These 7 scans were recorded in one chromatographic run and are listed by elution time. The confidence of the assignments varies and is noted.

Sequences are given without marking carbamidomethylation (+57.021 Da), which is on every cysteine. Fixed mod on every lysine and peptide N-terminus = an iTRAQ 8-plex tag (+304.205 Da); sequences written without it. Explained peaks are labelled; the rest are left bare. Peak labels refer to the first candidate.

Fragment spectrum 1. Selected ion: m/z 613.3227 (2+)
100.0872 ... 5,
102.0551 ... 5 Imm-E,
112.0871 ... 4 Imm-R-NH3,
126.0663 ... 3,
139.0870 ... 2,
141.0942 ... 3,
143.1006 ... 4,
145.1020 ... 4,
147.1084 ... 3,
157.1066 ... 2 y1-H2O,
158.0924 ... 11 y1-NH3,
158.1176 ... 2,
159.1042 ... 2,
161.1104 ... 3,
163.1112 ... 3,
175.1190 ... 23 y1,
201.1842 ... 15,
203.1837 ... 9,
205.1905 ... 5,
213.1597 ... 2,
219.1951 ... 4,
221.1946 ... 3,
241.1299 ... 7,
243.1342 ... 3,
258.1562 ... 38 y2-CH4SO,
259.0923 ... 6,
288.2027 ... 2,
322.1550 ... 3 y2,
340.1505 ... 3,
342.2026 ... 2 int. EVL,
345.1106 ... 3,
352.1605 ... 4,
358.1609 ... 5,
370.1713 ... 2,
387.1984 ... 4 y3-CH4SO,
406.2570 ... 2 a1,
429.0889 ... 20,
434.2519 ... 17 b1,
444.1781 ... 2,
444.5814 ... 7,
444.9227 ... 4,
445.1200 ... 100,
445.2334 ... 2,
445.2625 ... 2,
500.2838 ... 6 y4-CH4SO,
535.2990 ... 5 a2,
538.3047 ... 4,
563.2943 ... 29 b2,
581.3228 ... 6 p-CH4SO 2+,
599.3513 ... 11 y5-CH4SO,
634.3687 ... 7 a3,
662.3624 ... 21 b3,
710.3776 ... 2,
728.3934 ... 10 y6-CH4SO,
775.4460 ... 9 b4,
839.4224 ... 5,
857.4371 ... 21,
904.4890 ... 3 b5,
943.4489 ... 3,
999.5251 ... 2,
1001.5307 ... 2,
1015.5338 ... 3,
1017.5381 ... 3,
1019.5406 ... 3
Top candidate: EEVLEM[Oxidation]R - 95%
Theoretical neutral mass: 1224.6327 Da; Error: -1.5 ppm; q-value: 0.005

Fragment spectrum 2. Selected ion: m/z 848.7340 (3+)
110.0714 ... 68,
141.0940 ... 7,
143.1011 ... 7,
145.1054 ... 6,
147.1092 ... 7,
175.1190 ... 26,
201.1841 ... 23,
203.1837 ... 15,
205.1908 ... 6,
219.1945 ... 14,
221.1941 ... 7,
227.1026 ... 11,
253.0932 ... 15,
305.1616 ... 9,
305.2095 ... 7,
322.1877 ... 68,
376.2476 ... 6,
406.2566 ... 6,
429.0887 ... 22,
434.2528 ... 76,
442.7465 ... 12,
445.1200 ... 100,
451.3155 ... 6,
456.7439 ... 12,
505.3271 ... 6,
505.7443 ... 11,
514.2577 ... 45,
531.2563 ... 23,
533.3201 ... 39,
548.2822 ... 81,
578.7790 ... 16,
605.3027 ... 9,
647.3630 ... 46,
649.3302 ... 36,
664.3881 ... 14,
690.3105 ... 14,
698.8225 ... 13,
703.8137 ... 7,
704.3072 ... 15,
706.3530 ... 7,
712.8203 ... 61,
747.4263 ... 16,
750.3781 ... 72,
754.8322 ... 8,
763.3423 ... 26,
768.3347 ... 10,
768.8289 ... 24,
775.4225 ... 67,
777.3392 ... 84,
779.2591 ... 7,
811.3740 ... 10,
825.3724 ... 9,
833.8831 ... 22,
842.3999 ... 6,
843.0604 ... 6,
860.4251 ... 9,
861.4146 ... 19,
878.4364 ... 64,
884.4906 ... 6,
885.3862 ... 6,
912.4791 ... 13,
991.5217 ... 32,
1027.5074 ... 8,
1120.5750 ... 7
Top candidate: no reliable match

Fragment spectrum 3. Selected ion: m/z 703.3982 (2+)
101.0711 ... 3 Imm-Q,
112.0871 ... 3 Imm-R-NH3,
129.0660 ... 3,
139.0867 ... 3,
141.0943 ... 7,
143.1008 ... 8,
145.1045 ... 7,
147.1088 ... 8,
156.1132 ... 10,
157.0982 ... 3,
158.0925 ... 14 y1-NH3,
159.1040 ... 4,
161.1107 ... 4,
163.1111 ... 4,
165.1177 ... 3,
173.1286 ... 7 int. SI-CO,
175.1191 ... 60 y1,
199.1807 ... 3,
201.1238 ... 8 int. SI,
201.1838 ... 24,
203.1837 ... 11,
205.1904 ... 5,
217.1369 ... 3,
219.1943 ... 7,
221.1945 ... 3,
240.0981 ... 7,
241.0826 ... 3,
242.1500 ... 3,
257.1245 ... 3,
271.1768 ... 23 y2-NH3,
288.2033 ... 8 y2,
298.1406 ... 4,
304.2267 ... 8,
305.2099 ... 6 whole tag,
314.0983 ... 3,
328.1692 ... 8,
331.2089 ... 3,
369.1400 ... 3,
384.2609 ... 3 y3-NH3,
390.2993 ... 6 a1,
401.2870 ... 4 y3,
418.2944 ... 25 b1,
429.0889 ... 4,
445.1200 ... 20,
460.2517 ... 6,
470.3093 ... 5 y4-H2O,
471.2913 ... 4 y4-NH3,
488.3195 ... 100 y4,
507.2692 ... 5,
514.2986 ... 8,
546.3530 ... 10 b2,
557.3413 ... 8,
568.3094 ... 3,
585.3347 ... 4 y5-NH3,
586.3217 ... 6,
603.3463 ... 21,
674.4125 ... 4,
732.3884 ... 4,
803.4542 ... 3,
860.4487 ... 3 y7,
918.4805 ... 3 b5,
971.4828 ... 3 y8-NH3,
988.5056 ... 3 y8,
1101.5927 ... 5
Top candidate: LQEENSILR - 90%
Theoretical neutral mass: 1404.7879 Da; Error: -4.3 ppm; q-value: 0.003

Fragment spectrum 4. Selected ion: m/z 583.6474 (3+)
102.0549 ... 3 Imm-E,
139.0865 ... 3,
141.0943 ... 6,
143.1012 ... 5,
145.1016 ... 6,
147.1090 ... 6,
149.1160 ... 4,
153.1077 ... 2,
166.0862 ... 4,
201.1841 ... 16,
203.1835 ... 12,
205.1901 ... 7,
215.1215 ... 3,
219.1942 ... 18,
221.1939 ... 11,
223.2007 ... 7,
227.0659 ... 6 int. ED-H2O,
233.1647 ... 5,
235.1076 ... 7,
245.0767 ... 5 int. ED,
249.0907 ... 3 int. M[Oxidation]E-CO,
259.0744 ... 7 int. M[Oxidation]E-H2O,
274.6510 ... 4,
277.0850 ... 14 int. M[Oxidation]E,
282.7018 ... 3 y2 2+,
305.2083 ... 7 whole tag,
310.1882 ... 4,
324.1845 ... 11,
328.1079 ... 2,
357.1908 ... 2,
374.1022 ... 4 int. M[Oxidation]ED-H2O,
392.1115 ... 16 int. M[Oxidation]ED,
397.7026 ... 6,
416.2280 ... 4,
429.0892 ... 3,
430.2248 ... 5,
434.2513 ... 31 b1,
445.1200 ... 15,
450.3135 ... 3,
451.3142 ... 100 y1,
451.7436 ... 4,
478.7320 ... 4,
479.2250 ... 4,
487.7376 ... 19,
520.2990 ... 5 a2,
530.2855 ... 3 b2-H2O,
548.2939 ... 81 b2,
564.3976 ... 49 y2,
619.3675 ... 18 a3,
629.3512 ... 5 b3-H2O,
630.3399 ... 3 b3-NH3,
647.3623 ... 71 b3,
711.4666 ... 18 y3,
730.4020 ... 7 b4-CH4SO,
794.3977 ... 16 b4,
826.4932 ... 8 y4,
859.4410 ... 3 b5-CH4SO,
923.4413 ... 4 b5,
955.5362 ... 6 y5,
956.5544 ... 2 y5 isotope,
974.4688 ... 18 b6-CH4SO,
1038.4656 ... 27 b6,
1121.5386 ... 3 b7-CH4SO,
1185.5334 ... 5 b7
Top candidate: ENVM[Oxidation]EDFLK - 99%
Theoretical neutral mass: 1747.9276 Da; Error: -4.1 ppm; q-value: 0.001

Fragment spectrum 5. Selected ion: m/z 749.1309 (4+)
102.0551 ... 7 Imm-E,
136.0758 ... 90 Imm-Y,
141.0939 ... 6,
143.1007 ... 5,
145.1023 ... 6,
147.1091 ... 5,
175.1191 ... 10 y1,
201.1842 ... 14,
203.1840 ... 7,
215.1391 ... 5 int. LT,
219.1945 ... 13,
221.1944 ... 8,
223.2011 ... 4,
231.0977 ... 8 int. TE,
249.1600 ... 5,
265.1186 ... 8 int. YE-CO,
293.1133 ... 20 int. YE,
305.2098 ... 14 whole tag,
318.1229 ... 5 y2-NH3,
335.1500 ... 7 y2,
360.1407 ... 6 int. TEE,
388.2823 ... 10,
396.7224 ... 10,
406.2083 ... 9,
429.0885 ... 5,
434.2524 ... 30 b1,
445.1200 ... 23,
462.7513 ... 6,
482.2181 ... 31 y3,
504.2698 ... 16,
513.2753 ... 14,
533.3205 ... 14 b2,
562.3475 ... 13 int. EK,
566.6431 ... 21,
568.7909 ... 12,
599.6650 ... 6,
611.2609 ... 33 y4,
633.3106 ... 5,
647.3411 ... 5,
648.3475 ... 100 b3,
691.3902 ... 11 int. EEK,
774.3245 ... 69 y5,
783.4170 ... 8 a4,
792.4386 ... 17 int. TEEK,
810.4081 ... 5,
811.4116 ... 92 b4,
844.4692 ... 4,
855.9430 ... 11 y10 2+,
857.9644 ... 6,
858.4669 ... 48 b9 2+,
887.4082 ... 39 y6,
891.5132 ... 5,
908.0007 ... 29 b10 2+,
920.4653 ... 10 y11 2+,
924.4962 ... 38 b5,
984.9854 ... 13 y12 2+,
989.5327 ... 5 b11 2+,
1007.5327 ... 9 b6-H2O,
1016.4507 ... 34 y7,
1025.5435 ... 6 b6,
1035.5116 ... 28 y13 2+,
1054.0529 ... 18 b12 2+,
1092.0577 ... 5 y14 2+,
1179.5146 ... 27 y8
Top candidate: EVDYLTEEKVYEIYEFCR - 99%
Theoretical neutral mass: 2992.4989 Da; Error: -1.5 ppm; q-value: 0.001

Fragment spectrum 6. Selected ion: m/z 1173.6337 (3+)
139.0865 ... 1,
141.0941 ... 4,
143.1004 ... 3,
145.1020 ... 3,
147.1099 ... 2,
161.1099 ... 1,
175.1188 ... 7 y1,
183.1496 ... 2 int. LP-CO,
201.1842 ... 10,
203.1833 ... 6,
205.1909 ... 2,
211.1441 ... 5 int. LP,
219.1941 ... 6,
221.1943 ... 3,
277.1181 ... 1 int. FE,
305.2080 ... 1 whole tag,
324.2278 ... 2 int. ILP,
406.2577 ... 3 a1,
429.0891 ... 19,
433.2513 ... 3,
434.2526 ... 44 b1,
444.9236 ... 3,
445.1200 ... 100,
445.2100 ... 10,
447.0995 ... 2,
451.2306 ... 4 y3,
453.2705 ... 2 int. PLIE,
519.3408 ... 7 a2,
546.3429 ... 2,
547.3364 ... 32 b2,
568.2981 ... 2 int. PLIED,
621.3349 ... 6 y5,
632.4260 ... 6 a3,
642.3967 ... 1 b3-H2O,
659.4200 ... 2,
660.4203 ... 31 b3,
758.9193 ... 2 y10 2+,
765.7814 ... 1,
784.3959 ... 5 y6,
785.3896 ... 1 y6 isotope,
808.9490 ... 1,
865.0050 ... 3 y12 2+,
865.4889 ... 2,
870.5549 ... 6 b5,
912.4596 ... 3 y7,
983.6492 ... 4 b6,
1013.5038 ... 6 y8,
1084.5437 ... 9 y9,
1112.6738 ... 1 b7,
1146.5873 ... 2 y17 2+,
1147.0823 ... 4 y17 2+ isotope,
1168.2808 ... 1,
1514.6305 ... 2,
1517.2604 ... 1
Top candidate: EILPLIEDSSNCDIVKATQYGIFER - 90%
Theoretical neutral mass: 3517.8588 Da; Error: +5.8 ppm; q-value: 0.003

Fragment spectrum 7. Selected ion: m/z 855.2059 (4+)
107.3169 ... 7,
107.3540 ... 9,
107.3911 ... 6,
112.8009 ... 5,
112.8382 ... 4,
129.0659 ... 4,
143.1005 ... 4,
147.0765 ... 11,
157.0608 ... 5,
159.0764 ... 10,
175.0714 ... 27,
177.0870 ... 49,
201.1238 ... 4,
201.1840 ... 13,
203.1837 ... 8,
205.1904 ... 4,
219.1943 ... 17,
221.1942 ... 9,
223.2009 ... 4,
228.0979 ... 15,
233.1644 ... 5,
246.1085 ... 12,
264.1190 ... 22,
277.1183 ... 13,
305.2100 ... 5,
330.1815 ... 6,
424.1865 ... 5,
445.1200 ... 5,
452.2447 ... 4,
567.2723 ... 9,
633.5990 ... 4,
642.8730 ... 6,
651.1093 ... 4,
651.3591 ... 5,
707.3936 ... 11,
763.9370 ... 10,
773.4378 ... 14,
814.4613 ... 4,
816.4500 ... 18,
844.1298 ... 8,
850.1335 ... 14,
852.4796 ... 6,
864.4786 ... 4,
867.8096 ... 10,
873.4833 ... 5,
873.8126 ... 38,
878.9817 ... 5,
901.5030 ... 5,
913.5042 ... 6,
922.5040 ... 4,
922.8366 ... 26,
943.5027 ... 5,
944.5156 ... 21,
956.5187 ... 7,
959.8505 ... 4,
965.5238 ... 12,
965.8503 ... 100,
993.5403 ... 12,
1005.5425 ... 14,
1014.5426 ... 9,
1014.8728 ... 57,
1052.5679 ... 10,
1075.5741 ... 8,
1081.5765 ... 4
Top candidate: no reliable match

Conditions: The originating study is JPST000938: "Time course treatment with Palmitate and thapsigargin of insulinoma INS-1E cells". Sample: Rattus rattus. Recorded for this sample: material: INS-1E insulinoma cells; strain: INS-1E. Enzyme: trypsin. Spectra from LTQ Orbitrap Velos, fragmentation method HCD.